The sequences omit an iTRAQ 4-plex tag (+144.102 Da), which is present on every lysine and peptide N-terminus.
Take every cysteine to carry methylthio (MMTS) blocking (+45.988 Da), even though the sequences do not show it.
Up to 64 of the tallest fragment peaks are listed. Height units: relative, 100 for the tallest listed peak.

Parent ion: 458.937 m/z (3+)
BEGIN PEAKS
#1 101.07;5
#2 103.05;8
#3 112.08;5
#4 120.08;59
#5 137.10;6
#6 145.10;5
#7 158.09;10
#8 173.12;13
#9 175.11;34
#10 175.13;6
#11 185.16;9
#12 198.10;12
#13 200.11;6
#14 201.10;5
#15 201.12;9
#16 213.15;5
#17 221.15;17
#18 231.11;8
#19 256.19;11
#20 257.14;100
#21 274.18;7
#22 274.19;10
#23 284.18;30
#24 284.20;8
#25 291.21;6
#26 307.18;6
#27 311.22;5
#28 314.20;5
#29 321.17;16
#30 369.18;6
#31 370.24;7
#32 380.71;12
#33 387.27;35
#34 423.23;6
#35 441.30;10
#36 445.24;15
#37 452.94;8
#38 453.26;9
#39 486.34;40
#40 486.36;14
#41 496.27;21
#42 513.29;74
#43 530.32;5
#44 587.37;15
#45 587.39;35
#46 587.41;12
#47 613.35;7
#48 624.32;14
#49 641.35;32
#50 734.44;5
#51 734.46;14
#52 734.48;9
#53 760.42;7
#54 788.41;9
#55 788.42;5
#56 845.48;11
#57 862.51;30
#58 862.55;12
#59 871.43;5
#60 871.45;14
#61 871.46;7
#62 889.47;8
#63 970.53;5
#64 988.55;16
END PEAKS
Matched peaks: 274.19 [y2], 387.27 [y3], 486.34 [y4], 587.39 [y5], 734.46 [y6], 862.51 [y7], 513.29 [b3], 257.14 [b3++], 641.35 [b4], 321.17 [b4++], 788.42 [b5], 889.47 [b6], 445.24 [b6++], 988.55 [b7], 845.48 [y7-NH3], 496.27 [b3-NH3], 624.32 [b4-NH3], 871.46 [b6-H2O], 970.53 [b7-H2O], 613.35 [a4], 760.42 [a5], 452.94 [precursor-H2O+++], 453.26 [precursor-NH3+++]
Putative IDs:
1. RPDQFTVLVR (near certain, 99%)
Molecular formula: C59[13C]3H103N18[15N]O16 | Calculated mass: 1373.7901 Da | Explained intensity: 54% | Bond coverage: 6 of 9 | Precursor neutral mass: 1373.789 Da

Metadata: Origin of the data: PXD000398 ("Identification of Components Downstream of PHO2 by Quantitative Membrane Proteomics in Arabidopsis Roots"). The material is from Arabidopsis thaliana. Sample details: material: root; fraction: SCX fraction 48. The proteins had been digested by trypsin. The mass spectrometer was TripleTOF 5600.